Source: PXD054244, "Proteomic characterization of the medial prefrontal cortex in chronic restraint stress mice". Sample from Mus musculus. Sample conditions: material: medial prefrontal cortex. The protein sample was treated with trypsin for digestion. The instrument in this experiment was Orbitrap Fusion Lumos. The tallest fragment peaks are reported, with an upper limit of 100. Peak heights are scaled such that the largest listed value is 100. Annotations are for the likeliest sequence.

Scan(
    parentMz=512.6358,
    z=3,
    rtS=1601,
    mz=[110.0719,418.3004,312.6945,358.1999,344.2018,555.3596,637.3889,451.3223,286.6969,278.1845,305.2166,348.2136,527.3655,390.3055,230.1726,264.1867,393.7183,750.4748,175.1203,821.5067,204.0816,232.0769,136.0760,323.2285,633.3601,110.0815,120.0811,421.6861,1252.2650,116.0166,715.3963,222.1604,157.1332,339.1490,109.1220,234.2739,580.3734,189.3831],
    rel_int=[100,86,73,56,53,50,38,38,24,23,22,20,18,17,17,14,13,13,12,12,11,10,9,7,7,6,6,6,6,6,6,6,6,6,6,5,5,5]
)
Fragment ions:
451.3223	y1 +K(tmtpro)
637.3889	y3 +GE
750.4748	y4 +L
821.5067	y5 +A
418.3004	b1 +(tmtpro)-L
555.3596	b2 +H
278.1845	b2^2
715.3963	b3 +C(cam)
358.1999	b3^2
393.7183	b4^2 +A
390.3055	a1
527.3655	a2
204.0816	int. C(cam)A-28
232.0769	int. C(cam)A
110.0719	immonium H
305.2166	cleaved tag
Top candidate: (tmtpro)-LHC(cam)ALGEK(tmtpro)
Estimated confidence: 99%
Other contenders: none found
PTMs: a TMTpro tag on the N-terminus, carbamidomethylation on C3 and a TMTpro tag on K8
Calculated monoisotopic mass: 1534.8787 Da
Mass error: +4.5 ppm
Bonds covered: 6 of 7
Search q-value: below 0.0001
Source protein: A-kinase anchor protein SPHKAP (Sphkap, Q6NSW3)
Position in protein: 262-269
Neutral mass: 1534.886 Da